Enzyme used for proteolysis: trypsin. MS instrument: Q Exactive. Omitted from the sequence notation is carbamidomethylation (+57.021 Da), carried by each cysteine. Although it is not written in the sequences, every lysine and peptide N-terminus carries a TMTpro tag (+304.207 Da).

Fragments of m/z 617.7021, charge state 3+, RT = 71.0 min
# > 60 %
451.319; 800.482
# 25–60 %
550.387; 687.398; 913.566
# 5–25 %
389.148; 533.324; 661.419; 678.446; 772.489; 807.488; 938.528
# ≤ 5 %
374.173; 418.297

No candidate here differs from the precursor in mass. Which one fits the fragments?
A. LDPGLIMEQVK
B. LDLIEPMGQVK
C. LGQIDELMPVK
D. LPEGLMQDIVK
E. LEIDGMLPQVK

A fits best. Matched ions (b and y): 10 for A, 5 for B, 3 for C, 3 for D and 4 for E.

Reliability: 0.99
Interpreted peaks: 451.319 y1; 550.387 y2; 678.446 y3; 807.488 y4; 938.528 y5; 418.297 b1; 533.324 b2; 687.398 b4; 800.482 b5; 913.566 b6; 661.419 y3-NH3; 772.489 a5; 374.173 int. IME; 389.148 int. MEQ